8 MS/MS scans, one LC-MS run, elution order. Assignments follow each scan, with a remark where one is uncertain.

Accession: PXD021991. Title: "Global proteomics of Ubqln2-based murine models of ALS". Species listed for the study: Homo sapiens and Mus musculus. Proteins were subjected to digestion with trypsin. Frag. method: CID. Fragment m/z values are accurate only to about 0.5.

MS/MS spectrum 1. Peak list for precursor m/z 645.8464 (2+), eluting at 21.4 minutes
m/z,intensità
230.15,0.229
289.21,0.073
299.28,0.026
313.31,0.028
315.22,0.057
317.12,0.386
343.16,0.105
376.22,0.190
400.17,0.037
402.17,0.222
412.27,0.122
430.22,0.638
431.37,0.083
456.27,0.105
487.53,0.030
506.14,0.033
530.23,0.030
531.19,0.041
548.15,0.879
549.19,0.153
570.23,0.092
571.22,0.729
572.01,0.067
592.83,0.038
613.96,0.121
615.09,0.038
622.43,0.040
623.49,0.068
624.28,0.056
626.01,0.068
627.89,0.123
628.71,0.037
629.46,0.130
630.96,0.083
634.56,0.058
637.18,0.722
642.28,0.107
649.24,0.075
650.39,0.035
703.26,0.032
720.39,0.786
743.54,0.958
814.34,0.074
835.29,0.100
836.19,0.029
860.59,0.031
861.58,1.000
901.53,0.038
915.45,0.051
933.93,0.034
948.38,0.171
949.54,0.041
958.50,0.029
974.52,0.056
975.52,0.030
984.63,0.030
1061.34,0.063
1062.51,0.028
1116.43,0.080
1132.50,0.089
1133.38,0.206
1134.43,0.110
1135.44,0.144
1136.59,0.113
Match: [TMT6plex]-LLN[Deamidated]GDASTNR
Reliability: 0.99
Molecular formula: C50[13C]4H92N15[15N]O20
Mass error: +0.3 ppm
Explained intensity: 50%
Precursor neutral mass: 1289.678 Da
Residues whose order the peaks leave open: G4-D5
Explained peaks: 289.21 -> y2 | 315.22 -> a1 | 343.16 -> b1 | 456.27 -> b2 | 530.23 -> y5-H2O | 531.19 -> y5-NH3 | 548.15 -> y5 | 549.19 -> y5 iso1 | 571.22 -> b3 | 637.18 -> p-H2O 2+ | 703.26 -> y7-NH3 | 720.39 -> y7 | 743.54 -> b5 | 814.34 -> b6 | 835.29 -> y8 | 836.19 -> y8 iso1 | 901.53 -> b7 | 948.38 -> y9 | 949.54 -> y9 iso1 | 974.52 -> a8 | 1116.43 -> b9

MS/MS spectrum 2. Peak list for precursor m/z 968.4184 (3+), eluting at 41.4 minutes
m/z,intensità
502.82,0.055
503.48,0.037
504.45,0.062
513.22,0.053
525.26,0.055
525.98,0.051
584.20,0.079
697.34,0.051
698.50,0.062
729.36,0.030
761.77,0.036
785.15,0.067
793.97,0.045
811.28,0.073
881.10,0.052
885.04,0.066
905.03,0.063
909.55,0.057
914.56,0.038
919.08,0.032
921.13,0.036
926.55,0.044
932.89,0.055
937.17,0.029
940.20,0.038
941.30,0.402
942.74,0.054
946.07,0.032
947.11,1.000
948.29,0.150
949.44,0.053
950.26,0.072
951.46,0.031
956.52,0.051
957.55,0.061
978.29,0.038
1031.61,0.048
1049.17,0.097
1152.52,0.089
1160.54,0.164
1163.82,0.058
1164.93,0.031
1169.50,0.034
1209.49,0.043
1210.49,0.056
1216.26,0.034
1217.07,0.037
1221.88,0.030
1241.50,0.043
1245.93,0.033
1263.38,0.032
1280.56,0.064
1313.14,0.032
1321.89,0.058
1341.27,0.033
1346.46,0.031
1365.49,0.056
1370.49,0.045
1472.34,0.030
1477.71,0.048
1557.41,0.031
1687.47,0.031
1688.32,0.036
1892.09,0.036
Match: [TMT6plex]-IC[Carbamidomethyl]PQGYTC[Carbamidomethyl]C[Carbamidomethyl]TSEM[Oxidation]EENLANHSR via the M+1 peak
Reliability: 0.30
Other candidates: [TMT6plex]-IC[Carbamidomethyl]PQGYTC[Carbamidomethyl]C[Carbamidomethyl]TSEM[Oxidation]EEN[Deamidated]LANHSR 0.15; [TMT6plex]-IC[Carbamidomethyl]PQ[Deamidated]GYTC[Carbamidomethyl]C[Carbamidomethyl]TSEM[Oxidation]EENLANHSR 0.05
Precursor neutral mass: 2902.233 Da (M+1 peak)
Explained peaks under the best match: 513.22 -> y4 | 584.20 -> y5 | 697.34 -> y6 | 785.15 -> b5 | 811.28 -> y7 | 940.20 -> y8 | 1049.17 -> b7 | 1209.49 -> b8 | 1216.26 -> y10 | 1280.56 -> y21 2+ | 1557.41 -> b11

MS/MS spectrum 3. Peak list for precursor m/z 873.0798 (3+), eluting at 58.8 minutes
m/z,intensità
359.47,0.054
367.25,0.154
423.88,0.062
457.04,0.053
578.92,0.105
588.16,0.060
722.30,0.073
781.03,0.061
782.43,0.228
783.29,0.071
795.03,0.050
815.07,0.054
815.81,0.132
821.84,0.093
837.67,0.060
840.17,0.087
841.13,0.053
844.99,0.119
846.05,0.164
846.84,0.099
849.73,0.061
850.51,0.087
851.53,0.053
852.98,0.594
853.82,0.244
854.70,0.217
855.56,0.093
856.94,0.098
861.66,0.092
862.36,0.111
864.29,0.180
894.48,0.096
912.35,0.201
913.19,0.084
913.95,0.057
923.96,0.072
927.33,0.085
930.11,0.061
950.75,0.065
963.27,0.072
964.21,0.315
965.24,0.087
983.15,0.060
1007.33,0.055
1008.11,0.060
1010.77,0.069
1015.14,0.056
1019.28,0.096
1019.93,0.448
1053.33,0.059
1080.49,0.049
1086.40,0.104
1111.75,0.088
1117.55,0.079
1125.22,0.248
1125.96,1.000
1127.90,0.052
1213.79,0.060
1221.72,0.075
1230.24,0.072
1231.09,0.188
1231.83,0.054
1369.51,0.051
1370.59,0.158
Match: [TMT6plex]-HPDFADAC[Carbamidomethyl]GLMNNNIEEQRR via the M+1 peak
Reliability: 0.55
Other candidates: [TMT6plex]-HPDFADAC[Carbamidomethyl]GLMNN[Deamidated]NIEEQRR 0.10
Precursor neutral mass: 2616.218 Da (M+1 peak)
Explained peaks under the best match: 367.25 -> b1 | 588.16 -> y4 | 852.98 -> y14 2+ | 912.35 -> b6 | 913.19 -> b6 iso1 | 927.33 -> y7-NH3 | 1015.14 -> b16 2+ | 1019.93 -> y17 2+ | 1125.96 -> y19 2+ | 1221.72 -> b19 2+

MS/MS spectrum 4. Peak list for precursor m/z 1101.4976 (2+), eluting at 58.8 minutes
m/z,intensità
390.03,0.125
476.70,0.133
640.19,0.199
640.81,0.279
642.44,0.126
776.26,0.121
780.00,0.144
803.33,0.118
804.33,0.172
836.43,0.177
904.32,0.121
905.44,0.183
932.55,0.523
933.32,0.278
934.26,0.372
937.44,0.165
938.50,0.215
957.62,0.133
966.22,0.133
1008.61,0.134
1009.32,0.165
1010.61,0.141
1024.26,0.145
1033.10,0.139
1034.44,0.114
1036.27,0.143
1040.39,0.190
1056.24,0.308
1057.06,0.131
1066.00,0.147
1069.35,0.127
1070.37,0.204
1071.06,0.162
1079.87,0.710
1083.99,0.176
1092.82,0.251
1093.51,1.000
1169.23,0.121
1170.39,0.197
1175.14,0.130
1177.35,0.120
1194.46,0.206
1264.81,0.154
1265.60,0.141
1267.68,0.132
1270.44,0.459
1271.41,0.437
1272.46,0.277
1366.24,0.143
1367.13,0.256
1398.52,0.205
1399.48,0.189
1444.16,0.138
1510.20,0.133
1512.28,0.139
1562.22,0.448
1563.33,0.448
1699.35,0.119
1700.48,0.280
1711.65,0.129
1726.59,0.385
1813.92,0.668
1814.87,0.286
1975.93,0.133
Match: [TMT6plex]-C[Carbamidomethyl]SYYETC[Carbamidomethyl]ATYGLNVDR via the M+1 peak
Reliability: 0.70
Other candidates: [TMT6plex]-C[Carbamidomethyl]SYYETC[Carbamidomethyl]ATYGLN[Deamidated]VDR 0.20
Precursor neutral mass: 2200.981 Da (M+1 peak)
Explained peaks under the best match: 390.03 -> b1 | 640.19 -> b3 | 803.33 -> b4 | 836.43 -> y7 | 904.32 -> a5 | 932.55 -> b5 | 937.44 -> y8 | 1008.61 -> y9 | 1398.52 -> y12 | 1399.48 -> y12 iso1

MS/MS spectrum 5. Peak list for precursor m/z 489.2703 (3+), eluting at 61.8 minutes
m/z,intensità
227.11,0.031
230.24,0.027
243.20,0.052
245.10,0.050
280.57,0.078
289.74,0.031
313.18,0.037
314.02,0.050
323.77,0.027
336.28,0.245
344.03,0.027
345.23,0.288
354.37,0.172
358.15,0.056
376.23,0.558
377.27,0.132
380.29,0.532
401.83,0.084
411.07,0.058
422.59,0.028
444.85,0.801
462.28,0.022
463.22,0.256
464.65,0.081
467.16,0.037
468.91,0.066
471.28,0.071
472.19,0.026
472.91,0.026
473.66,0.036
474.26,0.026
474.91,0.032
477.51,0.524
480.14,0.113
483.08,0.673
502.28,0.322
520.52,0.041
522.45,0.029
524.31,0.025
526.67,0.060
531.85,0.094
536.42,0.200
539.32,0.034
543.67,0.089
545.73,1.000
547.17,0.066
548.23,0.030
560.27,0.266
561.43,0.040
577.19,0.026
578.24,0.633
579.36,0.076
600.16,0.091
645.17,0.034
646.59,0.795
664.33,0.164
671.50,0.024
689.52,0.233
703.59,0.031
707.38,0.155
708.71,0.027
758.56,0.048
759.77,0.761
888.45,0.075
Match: [TMT6plex]-MADVLEDSK[TMT6plex]
Reliability: 0.99
Molecular formula: C57[13C]8H110N12[15N]2O21S
Mass error: -0.6 ppm
Explained intensity: 51%
Precursor neutral mass: 1464.789 Da
Residues whose order the peaks leave open: M1-D3, V4-L5
Explained peaks: 345.23 -> y4-H2O 2+ | 354.37 -> y4 2+ | 376.23 -> y1 | 377.27 -> y1 iso1 | 380.29 -> b5 2+ | 401.83 -> y5-H2O 2+ | 444.85 -> b6 2+ | 463.22 -> y2 | 502.28 -> b7 2+ | 545.73 -> b8 2+ | 547.17 -> b3 | 548.23 -> b3 iso1 | 560.27 -> y3-H2O | 561.43 -> y3-H2O iso1 | 578.24 -> y3 | 579.36 -> y3 iso1 | 707.38 -> y4 | 888.45 -> b6

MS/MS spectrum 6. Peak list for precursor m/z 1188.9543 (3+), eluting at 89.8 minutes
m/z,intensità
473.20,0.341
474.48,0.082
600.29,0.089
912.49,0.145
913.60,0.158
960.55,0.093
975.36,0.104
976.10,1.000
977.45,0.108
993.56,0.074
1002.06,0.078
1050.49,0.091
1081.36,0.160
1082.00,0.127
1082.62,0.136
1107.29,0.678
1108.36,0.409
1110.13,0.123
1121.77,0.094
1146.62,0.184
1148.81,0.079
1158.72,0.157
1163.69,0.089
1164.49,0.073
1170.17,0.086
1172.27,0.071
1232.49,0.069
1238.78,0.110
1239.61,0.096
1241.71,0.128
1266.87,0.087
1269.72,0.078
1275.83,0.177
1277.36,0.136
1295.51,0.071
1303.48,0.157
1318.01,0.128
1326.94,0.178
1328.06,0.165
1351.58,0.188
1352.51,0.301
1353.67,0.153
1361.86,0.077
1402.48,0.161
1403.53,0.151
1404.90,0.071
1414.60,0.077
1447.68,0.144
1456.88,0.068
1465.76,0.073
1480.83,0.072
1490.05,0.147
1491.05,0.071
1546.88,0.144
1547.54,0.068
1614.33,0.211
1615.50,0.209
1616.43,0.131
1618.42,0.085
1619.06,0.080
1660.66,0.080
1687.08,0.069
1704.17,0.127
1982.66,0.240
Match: [TMT6plex]-VASLAC[Carbamidomethyl]EGEQQPDTRPEDLPGATPQTLPK[TMT6plex] via the M+1 peak
Reliability: 0.45
Other candidates: [TMT6plex]-VASLAC[Carbamidomethyl]EGEQQPDTRPEDLPGATPQ[Deamidated]TLPK[TMT6plex] 0.20; [TMT6plex]-VASLAC[Carbamidomethyl]EGEQ[Deamidated]QPDTRPEDLPGATPQTLPK[TMT6plex] 0.10; [TMT6plex]-VASLAC[Carbamidomethyl]EGEQQ[Deamidated]PDTRPEDLPGATPQTLPK[TMT6plex] 0.05
Precursor neutral mass: 3563.841 Da (M+1 peak)
Explained peaks under the best match: 473.20 -> y2 | 600.29 -> b4 | 912.49 -> y6 | 960.55 -> b7 | 975.36 -> y16 2+ | 1081.36 -> y18 2+ | 1107.29 -> b18 2+ | 1146.62 -> b9 | 1163.69 -> b19 2+ | 1238.78 -> y10 | 1239.61 -> y10 iso1 | 1266.87 -> b22-H2O 2+ | 1275.83 -> b22 2+ | 1318.01 -> b23-NH3 2+ or b23-H2O 2+ | 1326.94 -> b23 2+ | 1351.58 -> y11 | 1402.48 -> b11 | 1403.53 -> b11 iso1 | 1447.68 -> y24 2+ | 1480.83 -> b26-H2O 2+ | 1490.05 -> b26 2+ | 1618.42 -> y28 2+

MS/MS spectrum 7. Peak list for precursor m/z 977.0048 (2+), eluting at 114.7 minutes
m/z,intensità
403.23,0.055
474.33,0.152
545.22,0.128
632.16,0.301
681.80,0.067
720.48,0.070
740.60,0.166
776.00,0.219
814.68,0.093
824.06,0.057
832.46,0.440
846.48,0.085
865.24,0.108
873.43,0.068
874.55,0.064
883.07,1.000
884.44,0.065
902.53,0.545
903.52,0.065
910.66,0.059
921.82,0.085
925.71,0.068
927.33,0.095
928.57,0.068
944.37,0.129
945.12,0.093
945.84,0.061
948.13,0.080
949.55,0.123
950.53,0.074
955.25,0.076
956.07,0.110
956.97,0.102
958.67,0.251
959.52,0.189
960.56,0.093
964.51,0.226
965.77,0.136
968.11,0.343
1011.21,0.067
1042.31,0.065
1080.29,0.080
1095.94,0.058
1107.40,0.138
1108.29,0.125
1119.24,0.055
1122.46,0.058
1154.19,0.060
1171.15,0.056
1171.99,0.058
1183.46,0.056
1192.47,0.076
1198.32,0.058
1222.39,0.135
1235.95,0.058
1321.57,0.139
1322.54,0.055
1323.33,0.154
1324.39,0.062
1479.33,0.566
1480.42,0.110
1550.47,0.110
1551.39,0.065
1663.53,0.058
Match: [TMT6plex]-DLSSPSQYDTGVALTGL
Reliability: 0.99
Molecular formula: C82[13C]4H138N19[15N]O31
Mass error: +0.5 ppm
Explained intensity: 33%
Precursor neutral mass: 1951.995 Da
Residues whose order the peaks leave open: D1-S3, P5-Q7, G11-V12, T15-L17
Explained peaks: 403.23 -> y4 | 474.33 -> y5 | 545.22 -> b3 | 632.16 -> b4 | 846.48 -> y9 | 927.33 -> b7-NH3 | 944.37 -> b7 | 968.11 -> p-H2O 2+ | 1107.40 -> b8 | 1222.39 -> b9 | 1321.57 -> y13 | 1322.54 -> y13 iso1 | 1323.33 -> b10 | 1324.39 -> b10 iso1 | 1479.33 -> b12 | 1480.42 -> b12 iso1 | 1550.47 -> b13 | 1551.39 -> b13 iso1 | 1663.53 -> b14

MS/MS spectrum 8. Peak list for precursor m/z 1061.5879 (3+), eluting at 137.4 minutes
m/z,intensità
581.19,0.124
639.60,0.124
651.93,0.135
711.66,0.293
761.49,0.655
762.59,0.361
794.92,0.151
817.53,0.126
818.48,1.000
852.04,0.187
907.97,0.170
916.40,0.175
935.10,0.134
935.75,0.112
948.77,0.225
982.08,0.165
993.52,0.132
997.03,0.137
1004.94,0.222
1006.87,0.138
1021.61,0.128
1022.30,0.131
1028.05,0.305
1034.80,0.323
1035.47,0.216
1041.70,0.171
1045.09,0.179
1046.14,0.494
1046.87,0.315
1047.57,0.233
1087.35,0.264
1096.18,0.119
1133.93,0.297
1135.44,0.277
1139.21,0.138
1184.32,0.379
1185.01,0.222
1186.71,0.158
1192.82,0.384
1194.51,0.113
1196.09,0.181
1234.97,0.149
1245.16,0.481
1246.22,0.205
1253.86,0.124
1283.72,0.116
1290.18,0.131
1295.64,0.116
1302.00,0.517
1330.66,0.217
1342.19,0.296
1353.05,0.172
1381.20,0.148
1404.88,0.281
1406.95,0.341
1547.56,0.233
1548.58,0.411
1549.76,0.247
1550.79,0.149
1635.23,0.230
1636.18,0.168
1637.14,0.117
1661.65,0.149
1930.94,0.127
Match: no peptide assigned
Precursor neutral mass: 3181.742 Da